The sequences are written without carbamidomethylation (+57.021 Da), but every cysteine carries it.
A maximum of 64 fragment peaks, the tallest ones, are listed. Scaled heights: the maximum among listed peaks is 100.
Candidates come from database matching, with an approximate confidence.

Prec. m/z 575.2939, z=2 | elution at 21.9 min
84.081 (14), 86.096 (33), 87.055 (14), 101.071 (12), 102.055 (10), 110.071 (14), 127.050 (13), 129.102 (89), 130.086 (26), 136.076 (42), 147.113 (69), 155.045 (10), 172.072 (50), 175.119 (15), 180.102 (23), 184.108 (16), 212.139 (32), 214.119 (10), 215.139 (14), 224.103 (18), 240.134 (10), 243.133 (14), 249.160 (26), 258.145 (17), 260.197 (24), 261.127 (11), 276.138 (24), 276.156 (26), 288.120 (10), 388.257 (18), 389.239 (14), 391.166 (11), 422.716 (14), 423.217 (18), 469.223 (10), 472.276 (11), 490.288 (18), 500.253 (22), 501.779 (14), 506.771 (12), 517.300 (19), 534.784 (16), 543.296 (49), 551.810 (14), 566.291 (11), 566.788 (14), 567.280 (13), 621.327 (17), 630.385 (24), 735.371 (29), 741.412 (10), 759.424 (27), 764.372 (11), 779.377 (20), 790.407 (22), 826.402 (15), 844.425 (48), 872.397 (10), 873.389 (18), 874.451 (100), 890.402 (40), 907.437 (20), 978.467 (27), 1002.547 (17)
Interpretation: M(+15.99)KDELEQIK
Certainty: secure
Alternative assignments: none in contention
Modified residues: oxidation on M1
Chemical formula: C48H84N12O18S
Monoisotopic mass: 1148.5747 Da
Precursor error: -1.3 ppm
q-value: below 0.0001
Order not fixed by the main ion series: none
Fragment matches:
y1 147.113
y2 260.197
y3 388.257
y4 517.300
y5 630.385
y6 759.424
y7 874.451
y8 1002.547
y8^2 501.779
b2 276.138
b3 391.166
b7 890.402
y1-H2O 129.102
y1-NH3 130.086
y6-H2O 741.412
b2-CH4SO 212.139
b7-CH4SO 826.402
precursor-CH4SO^2 543.296
precursor-H2O^2 566.291
precursor-NH3^2 566.788
imm. K-NH3 84.081
imm. L/I 86.096
imm. Q 101.071
imm. E 102.055

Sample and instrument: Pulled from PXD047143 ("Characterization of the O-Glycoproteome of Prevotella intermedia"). Organism(s): Prevotella intermedia ATCC 25611 = DSM 20706. Recorded for this sample: strain: ATCC 25611. Proteolysis was carried out with trypsin. Spectra were acquired on Orbitrap Fusion Lumos.